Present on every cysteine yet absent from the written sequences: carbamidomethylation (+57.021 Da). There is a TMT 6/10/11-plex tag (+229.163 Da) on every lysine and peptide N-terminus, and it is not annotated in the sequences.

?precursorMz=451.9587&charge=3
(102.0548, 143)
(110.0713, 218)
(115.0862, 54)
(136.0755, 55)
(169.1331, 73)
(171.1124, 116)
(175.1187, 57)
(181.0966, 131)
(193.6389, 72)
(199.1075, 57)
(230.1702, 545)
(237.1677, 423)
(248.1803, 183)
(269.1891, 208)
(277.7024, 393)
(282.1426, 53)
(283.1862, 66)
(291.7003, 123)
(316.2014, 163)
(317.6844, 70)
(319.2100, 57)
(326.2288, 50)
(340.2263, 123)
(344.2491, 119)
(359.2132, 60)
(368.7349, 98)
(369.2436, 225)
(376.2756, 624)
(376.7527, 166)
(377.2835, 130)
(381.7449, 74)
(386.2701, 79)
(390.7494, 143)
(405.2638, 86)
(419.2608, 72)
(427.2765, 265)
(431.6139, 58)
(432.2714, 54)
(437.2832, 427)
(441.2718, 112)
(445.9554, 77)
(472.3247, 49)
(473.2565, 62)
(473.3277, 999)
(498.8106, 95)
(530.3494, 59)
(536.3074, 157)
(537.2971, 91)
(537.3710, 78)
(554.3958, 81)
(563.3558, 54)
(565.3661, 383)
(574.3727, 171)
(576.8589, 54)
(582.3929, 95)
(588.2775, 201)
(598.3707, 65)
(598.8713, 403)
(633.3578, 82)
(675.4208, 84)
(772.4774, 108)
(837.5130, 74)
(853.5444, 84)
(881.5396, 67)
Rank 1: RPVPTTPK
Certainty: firm, 99%
Alternatives: none close
Modifications: only the fixed ones
Share of listed intensity explained: 49%
Cleavages seen: 6 of 7
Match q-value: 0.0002
Residues the ladder does not order: P2-V3
Assigned peaks:
(102.0548, 143) unknown
(110.0713, 218) unknown
(115.0862, 54) unknown
(136.0755, 55) unknown
(169.1331, 73) unknown
(171.1124, 116) internal-PT-CO
(175.1187, 57) unknown
(181.0966, 131) internal-PT-H2O
(193.6389, 72) b(1)++
(199.1075, 57) internal-PT
(230.1702, 545) tag ion
(237.1677, 423) y(2)++
(248.1803, 183) unknown
(269.1891, 208) unknown
(277.7024, 393) unknown
(282.1426, 53) unknown
(283.1862, 66) b(3)-NH3++
(291.7003, 123) b(3)++
(316.2014, 163) unknown
(317.6844, 70) unknown
(319.2100, 57) unknown
(326.2288, 50) unknown
(340.2263, 123) b(4)++
(344.2491, 119) unknown
(359.2132, 60) unknown
(368.7349, 98) unknown
(369.2436, 225) unknown
(376.2756, 624) y(1)
(376.7527, 166) unknown
(377.2835, 130) unknown
(381.7449, 74) b(5)-H2O++
(386.2701, 79) b(1)
(390.7494, 143) b(5)++
(405.2638, 86) unknown
(419.2608, 72) unknown
(427.2765, 265) unknown
(431.6139, 58) unknown
(432.2714, 54) b(6)-H2O++
(437.2832, 427) unknown
(441.2718, 112) b(6)++
(445.9554, 77) prec-H2O+++
(472.3247, 49) unknown
(473.2565, 62) unknown
(473.3277, 999) y(2)
(498.8106, 95) unknown
(530.3494, 59) unknown
(536.3074, 157) unknown
(537.2971, 91) unknown
(537.3710, 78) unknown
(554.3958, 81) a(3)
(563.3558, 54) unknown
(565.3661, 383) b(3)-NH3
(574.3727, 171) y(3)
(576.8589, 54) unknown
(582.3929, 95) b(3)
(588.2775, 201) unknown
(598.3707, 65) unknown
(598.8713, 403) unknown
(633.3578, 82) unknown
(675.4208, 84) y(4)
(772.4774, 108) y(5)
(837.5130, 74) unknown
(853.5444, 84) a(6)
(881.5396, 67) b(6)

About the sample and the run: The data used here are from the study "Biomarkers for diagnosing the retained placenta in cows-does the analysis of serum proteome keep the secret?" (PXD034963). The biological material was derived from Bos taurus. Recorded for this sample: material: serum; time: 12-24 h after calving; mixed groups: retained placenta and physiologic puerperium samples plus pooled internal standard. Peptides were generated by digestion with trypsin. Which instrument? Q Exactive.